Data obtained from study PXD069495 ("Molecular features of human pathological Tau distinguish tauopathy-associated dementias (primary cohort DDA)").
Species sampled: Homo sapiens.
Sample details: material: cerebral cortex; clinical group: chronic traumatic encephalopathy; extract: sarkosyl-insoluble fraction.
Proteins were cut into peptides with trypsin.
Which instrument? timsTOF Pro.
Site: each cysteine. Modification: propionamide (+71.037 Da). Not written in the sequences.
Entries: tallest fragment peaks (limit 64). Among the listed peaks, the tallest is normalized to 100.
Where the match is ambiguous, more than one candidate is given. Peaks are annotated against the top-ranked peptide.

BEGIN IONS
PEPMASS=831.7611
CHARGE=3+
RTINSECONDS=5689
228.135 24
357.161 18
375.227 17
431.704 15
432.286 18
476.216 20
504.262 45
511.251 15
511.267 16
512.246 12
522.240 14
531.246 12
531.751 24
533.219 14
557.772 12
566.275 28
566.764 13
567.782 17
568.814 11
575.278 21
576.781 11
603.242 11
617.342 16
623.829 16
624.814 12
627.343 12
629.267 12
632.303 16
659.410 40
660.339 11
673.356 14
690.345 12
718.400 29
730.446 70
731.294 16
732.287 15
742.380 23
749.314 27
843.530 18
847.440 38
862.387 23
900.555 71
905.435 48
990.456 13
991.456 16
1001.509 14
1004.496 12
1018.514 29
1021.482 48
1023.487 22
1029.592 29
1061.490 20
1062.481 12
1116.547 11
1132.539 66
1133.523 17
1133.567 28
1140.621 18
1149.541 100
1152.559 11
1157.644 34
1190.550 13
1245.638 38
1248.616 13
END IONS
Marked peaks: b(3) (228.135); y(3) (375.227); y(4) (504.262); y(8)^2 (511.251); y(9)-H2O^2 (566.275); y(9)-NH3^2 (566.764); y(9)^2 (575.278); y(5) (617.342); y(10)^2 (624.814); b(7) (627.343); y(6) (718.400); b(8) (742.380); y(7) (847.440); b(9) (905.435); b(10)-NH3 (1001.509); b(10) (1018.514); y(8) (1021.482); y(9)-NH3 (1132.539); y(19)^2 (1133.567); y(9) (1149.541); b(12) (1245.638); y(10) (1248.616)
Best match: AGVLSQADYLNLVQCETLEDLK (confidence 99%)
Modified residues: only the fixed ones; Formula: C108H177N27O38S; Error: +5.9 ppm; Intensity explained: 45%; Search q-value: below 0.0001; Protein's organism: Homo sapiens; Observed mass: 2492.261 Da; Order not shown by the fragments: A1-V3, L4-A7, N11-L12, D20-K22